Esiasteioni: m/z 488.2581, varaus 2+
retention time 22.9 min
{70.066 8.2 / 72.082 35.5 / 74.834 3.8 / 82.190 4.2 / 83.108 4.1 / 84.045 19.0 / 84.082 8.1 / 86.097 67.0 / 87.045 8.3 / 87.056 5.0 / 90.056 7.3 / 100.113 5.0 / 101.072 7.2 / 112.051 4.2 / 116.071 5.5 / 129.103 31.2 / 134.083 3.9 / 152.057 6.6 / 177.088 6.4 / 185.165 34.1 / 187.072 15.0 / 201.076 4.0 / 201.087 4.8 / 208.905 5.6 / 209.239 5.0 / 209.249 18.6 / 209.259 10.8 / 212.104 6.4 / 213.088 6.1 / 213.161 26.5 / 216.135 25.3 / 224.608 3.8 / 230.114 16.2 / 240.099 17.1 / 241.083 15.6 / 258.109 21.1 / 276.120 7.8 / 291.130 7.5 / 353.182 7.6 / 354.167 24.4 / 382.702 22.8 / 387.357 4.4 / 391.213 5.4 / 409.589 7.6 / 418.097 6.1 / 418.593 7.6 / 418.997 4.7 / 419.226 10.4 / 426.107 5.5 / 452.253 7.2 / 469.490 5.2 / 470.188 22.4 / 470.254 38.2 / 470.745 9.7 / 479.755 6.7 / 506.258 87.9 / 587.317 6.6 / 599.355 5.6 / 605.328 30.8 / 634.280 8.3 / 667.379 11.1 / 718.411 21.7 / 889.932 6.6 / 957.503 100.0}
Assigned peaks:
90.06 → y1
177.09 → y2
291.13 → y3
419.23 → y4
506.26 → y5
605.33 → y6
718.41 → y7
258.11 → b2
587.32 → y6-H2O
240.10 → b2-H2O
241.08 → b2-NH3
353.18 → b3-H2O
354.17 → b3-NH3
452.25 → b4-H2O
667.38 → b6-H2O
391.21 → b7-H2O++
101.07 → a1
230.11 → a2
185.17 → int LV-CO
213.16 → int LV
216.14 → int SK
72.08 → imm. V
84.05 → imm. E-H2O
84.08 → imm. K-NH3
86.10 → imm. L/I
87.06 → imm. N
Best hit: QELVSKNSA, secure, 99%
Error: -1.7 ppm
Backbone bonds with an ion: 7 of 8
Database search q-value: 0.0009
Species: Homo sapiens
Neutral mass: 974.502 Da

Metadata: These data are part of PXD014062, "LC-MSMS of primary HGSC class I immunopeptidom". Sample species: Homo sapiens. Protease treatment was omitted before the peptides were measured. Which instrument? Q Exactive HF.